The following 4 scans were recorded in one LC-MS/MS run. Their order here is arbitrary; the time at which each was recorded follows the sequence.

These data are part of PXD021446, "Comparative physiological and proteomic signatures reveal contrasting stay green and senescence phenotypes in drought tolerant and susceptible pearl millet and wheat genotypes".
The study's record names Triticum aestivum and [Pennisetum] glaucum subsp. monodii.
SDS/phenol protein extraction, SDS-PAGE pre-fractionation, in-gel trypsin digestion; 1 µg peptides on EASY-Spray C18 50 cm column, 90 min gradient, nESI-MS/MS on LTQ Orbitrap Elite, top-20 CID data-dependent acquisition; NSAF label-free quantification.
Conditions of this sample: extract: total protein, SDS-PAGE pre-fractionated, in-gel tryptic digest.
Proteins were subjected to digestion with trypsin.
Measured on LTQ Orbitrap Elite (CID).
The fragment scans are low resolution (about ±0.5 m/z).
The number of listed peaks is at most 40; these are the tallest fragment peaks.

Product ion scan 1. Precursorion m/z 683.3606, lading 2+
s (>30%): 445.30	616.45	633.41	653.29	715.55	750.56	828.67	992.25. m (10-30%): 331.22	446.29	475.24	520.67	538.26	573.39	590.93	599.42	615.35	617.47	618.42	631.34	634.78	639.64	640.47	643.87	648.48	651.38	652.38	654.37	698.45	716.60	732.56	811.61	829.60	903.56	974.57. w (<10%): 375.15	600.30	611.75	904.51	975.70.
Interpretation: TSGEYLVK(carb)NGVR (very likely, 90%)
What each peak is: 331.22 -> y3, 375.15 -> b4, 445.30 -> y4, 446.29 -> y4 iso1, 538.26 -> b5, 599.42 -> y5-NH3, 600.30 -> y5-NH3 iso1, 616.45 -> y5, 617.47 -> y5 iso1, 651.38 -> b6, 698.45 -> y6-NH3, 715.55 -> y6, 716.60 -> y6 iso1, 750.56 -> b7, 811.61 -> y7-NH3, 828.67 -> y7, 829.60 -> y7 iso1, 903.56 -> b8-H2O
Recorded at 63.5 min

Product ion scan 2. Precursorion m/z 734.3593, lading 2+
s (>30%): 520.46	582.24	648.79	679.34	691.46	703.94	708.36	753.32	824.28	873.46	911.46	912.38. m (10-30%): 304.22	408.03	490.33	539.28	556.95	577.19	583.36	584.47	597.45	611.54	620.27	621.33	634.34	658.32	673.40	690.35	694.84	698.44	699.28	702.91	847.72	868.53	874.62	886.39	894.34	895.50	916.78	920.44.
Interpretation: EVQSLSAK(carb)YDER (very likely, 90%)
What each peak is: 304.22 -> y2, 539.28 -> b5-H2O, 582.24 -> y4, 583.36 -> y4 iso1, 620.27 -> y10²⁺, 698.44 -> b7-NH3, 753.32 -> y5, 824.28 -> y6, 868.53 -> b8-H2O, 886.39 -> b8, 894.34 -> y7-NH3, 895.50 -> y7-NH3 iso1, 911.46 -> y7, 912.38 -> y7 iso1
Recorded at 63.9 min

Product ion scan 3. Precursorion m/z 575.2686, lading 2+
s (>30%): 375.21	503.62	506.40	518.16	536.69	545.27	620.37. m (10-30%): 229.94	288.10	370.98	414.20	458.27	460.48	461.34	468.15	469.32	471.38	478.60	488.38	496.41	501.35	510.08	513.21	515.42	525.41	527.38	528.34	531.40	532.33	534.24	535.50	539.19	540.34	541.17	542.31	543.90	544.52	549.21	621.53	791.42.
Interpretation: DNEK(carb)NMSLR (very likely, 90%)
What each peak is: 229.94 -> b2, 288.10 -> y2, 375.21 -> y3, 506.40 -> y4, 513.21 -> b4-NH3, 518.16 -> y8²⁺, 620.37 -> y5, 621.53 -> y5 iso1, 791.42 -> y6
Recorded at 58.3 min

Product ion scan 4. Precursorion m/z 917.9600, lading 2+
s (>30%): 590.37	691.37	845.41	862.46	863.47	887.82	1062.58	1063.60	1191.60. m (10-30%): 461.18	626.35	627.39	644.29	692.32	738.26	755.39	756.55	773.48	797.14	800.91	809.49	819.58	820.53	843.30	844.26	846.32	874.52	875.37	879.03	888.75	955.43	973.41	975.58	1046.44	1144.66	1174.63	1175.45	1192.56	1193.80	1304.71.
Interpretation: SLTDNLESIK(carb)TEAQSR (very likely, 90%)
What each peak is: 461.18 -> y4, 590.37 -> y5, 626.35 -> b6-H2O, 627.39 -> b6-NH3, 644.29 -> b6, 691.37 -> y6, 692.32 -> y6 iso1, 755.39 -> b7-H2O, 773.48 -> b7, 843.30 -> b8-NH3, 845.41 -> y7-NH3, 846.32 -> y7-NH3 iso1, 862.46 -> y7, 863.47 -> y7 iso1, 874.52 -> y15²⁺, 955.43 -> b9-H2O, 973.41 -> b9, 975.58 -> y8, 1062.58 -> y9, 1063.60 -> y9 iso1, 1144.66 -> b10, 1174.63 -> y10-NH3, 1175.45 -> y10-NH3 iso1, 1191.60 -> y10, 1192.56 -> y10 iso1, 1304.71 -> y11
Recorded at 86.3 min